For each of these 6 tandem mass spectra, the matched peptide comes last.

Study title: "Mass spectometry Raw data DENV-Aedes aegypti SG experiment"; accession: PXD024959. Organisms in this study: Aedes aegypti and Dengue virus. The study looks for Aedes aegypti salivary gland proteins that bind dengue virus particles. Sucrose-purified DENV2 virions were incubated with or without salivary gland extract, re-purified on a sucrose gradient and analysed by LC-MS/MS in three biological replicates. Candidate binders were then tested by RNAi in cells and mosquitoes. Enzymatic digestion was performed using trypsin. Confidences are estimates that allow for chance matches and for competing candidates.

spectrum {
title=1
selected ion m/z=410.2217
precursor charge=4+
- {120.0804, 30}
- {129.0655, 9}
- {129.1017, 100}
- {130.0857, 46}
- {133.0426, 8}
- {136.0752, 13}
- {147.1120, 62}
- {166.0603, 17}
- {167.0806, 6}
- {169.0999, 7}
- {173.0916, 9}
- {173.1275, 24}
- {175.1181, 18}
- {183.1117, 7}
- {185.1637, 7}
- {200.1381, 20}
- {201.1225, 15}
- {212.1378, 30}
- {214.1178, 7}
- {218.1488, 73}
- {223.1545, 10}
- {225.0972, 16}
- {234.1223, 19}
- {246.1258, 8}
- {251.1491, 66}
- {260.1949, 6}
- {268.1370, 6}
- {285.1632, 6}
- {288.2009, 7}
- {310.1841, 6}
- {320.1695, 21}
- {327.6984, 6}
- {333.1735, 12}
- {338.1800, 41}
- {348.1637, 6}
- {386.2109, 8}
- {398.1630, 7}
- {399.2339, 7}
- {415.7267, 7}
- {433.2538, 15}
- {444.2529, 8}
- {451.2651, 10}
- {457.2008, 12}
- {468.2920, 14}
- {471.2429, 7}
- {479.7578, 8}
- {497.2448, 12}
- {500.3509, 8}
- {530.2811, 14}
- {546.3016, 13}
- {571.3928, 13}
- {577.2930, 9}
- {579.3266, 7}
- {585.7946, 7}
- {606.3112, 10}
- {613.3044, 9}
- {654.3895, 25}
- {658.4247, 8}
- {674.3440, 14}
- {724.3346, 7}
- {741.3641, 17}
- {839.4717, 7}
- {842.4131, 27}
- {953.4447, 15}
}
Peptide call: LHSLQTQRPPFDAK
ID confidence: 0.90
Formula: C73H116N22O21; Bond coverage: 11 of 13
Matched peaks: 120.0804 [imm(F)]; 129.1017 [y(1)-H2O]; 130.0857 [y(1)-NH3]; 147.1120 [y(1)]; 200.1381 [y(2)-H2O]; 201.1225 [y(2)-NH3]; 218.1488 [y(2)]; 223.1545 [a(2)]; 225.0972 [internal-HS]; 251.1491 [b(2)]; 285.1632 [internal-QR]; 310.1841 [a(3)]; 320.1695 [y(8)+++]; 333.1735 [y(3)]; 338.1800 [b(3)]; 386.2109 [internal-TQR]; 415.7267 [y(7)++]; 433.2538 [b(4)-H2O]; 451.2651 [b(4)]; 471.2429 [y(8)-NH3++]; 479.7578 [y(8)++]; 530.2811 [y(9)++]; 577.2930 [y(5)]; 579.3266 [b(5)]; 585.7946 [y(10)-NH3++]; 674.3440 [y(6)]

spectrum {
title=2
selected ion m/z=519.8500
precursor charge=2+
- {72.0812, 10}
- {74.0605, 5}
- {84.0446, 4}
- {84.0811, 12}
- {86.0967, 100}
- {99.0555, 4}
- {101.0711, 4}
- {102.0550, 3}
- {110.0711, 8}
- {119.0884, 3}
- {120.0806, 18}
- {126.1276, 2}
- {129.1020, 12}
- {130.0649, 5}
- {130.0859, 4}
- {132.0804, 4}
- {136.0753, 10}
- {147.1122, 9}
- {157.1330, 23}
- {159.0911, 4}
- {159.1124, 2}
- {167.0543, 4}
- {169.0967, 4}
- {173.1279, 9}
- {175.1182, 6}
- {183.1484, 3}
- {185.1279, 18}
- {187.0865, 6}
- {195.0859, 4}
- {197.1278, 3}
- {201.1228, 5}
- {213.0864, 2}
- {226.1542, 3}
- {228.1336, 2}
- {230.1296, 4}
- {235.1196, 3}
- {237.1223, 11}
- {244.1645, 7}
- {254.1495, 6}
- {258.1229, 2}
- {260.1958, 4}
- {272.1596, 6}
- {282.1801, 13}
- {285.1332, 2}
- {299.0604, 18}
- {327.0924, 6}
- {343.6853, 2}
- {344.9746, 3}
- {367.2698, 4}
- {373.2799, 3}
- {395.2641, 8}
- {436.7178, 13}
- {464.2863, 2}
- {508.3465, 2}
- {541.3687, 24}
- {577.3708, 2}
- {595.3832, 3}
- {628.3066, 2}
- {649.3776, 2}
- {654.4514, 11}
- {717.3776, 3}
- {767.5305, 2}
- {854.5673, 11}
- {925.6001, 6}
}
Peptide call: IASILPALIK
ID confidence: 0.99
Formula: C50H91N11O12; Bond coverage: 9 of 9
Matched peaks: 84.0811 [imm(K-NH3)]; 86.0967 [imm(L/I)]; 129.1020 [y(1)-H2O]; 130.0859 [y(1)-NH3]; 147.1122 [y(1)]; 157.1330 [a(2)]; 169.0967 [internal-PA]; 173.1279 [internal-SI-CO]; 185.1279 [b(2)]; 201.1228 [internal-SI]; 244.1645 [a(3)]; 254.1495 [b(3)-H2O]; 260.1958 [y(2)]; 272.1596 [b(3)]; 282.1801 [internal-LPA]; 373.2799 [y(3)]; 395.2641 [internal-ILPA]; 541.3687 [y(5)]; 577.3708 [b(6)-H2O]; 595.3832 [b(6)]; 654.4514 [y(6)]; 767.5305 [y(7)]; 854.5673 [y(8)]; 925.6001 [y(9)]

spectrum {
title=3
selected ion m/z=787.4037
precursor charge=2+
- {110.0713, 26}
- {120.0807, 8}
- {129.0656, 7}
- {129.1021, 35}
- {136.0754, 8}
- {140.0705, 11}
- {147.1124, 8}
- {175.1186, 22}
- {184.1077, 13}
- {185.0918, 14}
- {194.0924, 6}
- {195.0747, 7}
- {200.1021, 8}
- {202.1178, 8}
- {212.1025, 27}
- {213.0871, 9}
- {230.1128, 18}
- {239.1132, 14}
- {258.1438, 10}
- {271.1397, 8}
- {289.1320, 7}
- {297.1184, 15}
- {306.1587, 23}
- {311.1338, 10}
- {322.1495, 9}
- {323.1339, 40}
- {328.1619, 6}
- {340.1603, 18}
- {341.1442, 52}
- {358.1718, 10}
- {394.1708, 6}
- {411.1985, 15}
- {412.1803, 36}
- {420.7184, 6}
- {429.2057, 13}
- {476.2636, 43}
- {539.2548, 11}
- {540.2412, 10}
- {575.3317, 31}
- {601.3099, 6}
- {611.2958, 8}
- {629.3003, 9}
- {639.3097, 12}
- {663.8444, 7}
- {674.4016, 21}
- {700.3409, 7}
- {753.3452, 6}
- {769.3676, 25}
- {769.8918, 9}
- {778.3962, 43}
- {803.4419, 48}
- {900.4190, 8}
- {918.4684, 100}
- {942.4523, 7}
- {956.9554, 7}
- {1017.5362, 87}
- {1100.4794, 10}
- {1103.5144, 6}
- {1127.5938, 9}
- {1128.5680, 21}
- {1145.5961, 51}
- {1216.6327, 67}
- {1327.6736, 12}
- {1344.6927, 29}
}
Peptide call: QTQAQVDEVVGIMR
ID confidence: 0.99
Formula: C65H112N20O23S; Bond coverage: 11 of 13
Matched peaks: 175.1186 [y(1)]; 200.1021 [internal-QA]; 202.1178 [a(2)]; 212.1025 [b(2)-H2O]; 213.0871 [b(2)-NH3]; 230.1128 [b(2)]; 289.1320 [y(2)-NH3]; 306.1587 [y(2)]; 328.1619 [internal-QAQ]; 340.1603 [b(3)-H2O]; 341.1442 [b(3)-NH3]; 358.1718 [b(3)]; 411.1985 [b(4)-H2O]; 412.1803 [b(4)-NH3]; 429.2057 [b(4)]; 476.2636 [y(4)]; 539.2548 [b(5)-H2O]; 540.2412 [b(5)-NH3]; 575.3317 [y(5)]; 639.3097 [b(6)-NH3]; 663.8444 [y(12)-H2O++]; 674.4016 [y(6)]; 753.3452 [b(7)-H2O]; 778.3962 [p-H2O++]; 803.4419 [y(7)]; 918.4684 [y(8)]; 1017.5362 [y(9)]; 1127.5938 [y(10)-H2O]; 1128.5680 [y(10)-NH3]; 1145.5961 [y(10)]; 1216.6327 [y(11)]; 1327.6736 [y(12)-NH3]; 1344.6927 [y(12)]

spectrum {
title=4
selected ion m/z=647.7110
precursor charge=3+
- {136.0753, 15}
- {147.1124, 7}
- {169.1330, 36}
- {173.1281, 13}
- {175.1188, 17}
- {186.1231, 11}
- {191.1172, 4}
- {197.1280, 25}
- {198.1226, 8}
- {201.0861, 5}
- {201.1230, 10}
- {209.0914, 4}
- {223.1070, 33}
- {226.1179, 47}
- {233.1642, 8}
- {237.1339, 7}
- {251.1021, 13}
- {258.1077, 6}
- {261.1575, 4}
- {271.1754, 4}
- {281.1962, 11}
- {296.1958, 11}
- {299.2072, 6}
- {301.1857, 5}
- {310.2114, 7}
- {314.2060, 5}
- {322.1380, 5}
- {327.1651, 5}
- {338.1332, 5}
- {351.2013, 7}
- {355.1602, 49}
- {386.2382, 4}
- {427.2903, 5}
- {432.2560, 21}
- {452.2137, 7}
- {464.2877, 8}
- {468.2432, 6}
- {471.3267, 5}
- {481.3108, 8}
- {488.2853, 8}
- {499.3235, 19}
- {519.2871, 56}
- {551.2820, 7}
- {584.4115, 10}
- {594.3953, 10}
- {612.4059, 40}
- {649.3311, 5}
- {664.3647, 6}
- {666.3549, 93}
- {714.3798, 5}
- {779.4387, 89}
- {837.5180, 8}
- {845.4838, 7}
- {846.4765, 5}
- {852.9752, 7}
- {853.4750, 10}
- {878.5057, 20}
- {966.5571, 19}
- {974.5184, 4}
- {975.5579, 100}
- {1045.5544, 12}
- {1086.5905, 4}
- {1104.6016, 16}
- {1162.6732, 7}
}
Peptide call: GKLSIIPQEPVLFSGSLR
ID confidence: 0.99
Formula: C89H149N23O25; Bond coverage: 13 of 17
Matched peaks: 169.1330 [internal-PV-CO]; 173.1281 [internal-LS-CO]; 175.1188 [y(1)]; 186.1231 [b(2)]; 197.1280 [internal-PV]; 198.1226 [internal-PQ-CO]; 201.1230 [internal-LS]; 226.1179 [internal-PQ]; 233.1642 [internal-LF-CO]; 258.1077 [internal-QE]; 261.1575 [internal-LF]; 271.1754 [y(2)-NH3]; 281.1962 [b(3)-H2O]; 296.1958 [internal-LSI-H2O]; 299.2072 [b(3)]; 310.2114 [internal-PVL]; 314.2060 [internal-LSI]; 355.1602 [internal-PQE]; 386.2382 [b(4)]; 427.2903 [internal-LSII]; 432.2560 [y(4)]; 452.2137 [internal-PQEP]; 468.2432 [internal-IPQE]; 471.3267 [a(5)]; 481.3108 [b(5)-H2O]; 488.2853 [y(9)++]; 499.3235 [b(5)]; 519.2871 [y(5)]; 551.2820 [internal-PQEPV]; 584.4115 [a(6)]; 594.3953 [b(6)-H2O]; 612.4059 [b(6)]; 649.3311 [y(6)-NH3]; 664.3647 [internal-PQEPVL]; 666.3549 [y(6)]; 779.4387 [y(7)]; 837.5180 [b(8)]; 878.5057 [y(8)]; 966.5571 [b(9)]; 975.5579 [y(9)]; 1086.5905 [y(10)-H2O]; 1104.6016 [y(10)]; 1162.6732 [b(11)]

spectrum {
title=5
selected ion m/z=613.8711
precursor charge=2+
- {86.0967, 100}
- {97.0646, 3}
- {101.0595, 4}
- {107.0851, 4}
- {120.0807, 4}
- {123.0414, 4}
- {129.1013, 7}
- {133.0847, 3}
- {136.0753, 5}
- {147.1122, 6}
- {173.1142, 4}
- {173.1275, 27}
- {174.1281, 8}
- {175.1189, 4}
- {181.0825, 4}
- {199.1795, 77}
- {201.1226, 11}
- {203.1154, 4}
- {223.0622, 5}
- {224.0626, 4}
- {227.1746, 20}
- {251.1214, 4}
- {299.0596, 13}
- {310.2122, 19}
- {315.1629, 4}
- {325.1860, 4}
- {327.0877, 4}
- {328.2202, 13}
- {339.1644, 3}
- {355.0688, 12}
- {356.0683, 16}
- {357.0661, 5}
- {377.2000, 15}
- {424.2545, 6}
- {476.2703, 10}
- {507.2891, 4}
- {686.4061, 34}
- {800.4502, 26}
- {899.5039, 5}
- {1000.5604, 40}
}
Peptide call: LITVNPIVTEK
ID confidence: 0.99
Formula: C56H99N13O17; Bond coverage: 7 of 10
Matched peaks: 86.0967 [imm(L/I)]; 129.1013 [y(1)-H2O]; 147.1122 [y(1)]; 173.1275 [internal-TV-CO]; 199.1795 [a(2)]; 201.1226 [internal-TV]; 227.1746 [b(2)]; 310.2122 [b(3)-H2O]; 315.1629 [internal-TVN]; 325.1860 [internal-NPI]; 328.2202 [b(3)]; 377.2000 [y(3)]; 424.2545 [internal-VNPI]; 476.2703 [y(4)]; 686.4061 [y(6)]; 800.4502 [y(7)]; 899.5039 [y(8)]; 1000.5604 [y(9)]

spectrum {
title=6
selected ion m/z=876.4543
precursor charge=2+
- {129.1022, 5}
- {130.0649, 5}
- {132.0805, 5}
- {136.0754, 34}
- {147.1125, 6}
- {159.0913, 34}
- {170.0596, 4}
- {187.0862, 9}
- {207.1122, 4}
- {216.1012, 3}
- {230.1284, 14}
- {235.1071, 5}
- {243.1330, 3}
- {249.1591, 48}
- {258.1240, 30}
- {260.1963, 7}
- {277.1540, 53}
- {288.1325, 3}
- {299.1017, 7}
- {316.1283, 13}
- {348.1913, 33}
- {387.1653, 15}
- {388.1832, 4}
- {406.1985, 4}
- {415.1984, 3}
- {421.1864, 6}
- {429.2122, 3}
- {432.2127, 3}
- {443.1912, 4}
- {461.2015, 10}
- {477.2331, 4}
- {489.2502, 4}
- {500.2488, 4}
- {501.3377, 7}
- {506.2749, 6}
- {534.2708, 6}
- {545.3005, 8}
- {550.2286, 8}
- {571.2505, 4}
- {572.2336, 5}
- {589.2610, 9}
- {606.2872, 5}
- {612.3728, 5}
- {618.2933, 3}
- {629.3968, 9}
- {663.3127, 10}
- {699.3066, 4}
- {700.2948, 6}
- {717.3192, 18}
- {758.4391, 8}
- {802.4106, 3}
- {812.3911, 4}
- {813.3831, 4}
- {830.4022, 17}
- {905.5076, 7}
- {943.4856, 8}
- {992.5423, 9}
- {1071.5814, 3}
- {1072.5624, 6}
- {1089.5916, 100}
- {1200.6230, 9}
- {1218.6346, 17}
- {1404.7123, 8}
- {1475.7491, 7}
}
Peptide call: LYAWEPSFEQQILK
ID confidence: 0.99
Formula: C84H122N18O23; Bond coverage: 11 of 13
Matched peaks: 129.1022 [y(1)-H2O]; 136.0754 [imm(Y)]; 147.1125 [y(1)]; 159.0913 [imm(W)]; 207.1122 [internal-YA-CO]; 230.1284 [internal-AW-CO]; 235.1071 [internal-YA]; 249.1591 [a(2)]; 258.1240 [internal-AW]; 260.1963 [y(2)]; 277.1540 [b(2)]; 288.1325 [internal-WE-CO]; 316.1283 [internal-WE]; 348.1913 [b(3)]; 387.1653 [internal-AWE]; 421.1864 [internal-YAW]; 461.2015 [internal-EPSF]; 501.3377 [y(4)]; 506.2749 [a(4)]; 534.2708 [b(4)]; 545.3005 [y(9)++]; 550.2286 [internal-YAWE]; 589.2610 [internal-PSFEQ]; 612.3728 [y(5)-NH3]; 629.3968 [y(5)]; 663.3127 [b(5)]; 717.3192 [internal-PSFEQQ]; 758.4391 [y(6)]; 905.5076 [y(7)]; 992.5423 [y(8)]; 1071.5814 [y(9)-H2O]; 1072.5624 [y(9)-NH3]; 1089.5916 [y(9)]; 1200.6230 [y(10)-H2O]; 1218.6346 [y(10)]; 1404.7123 [y(11)]; 1475.7491 [y(12)]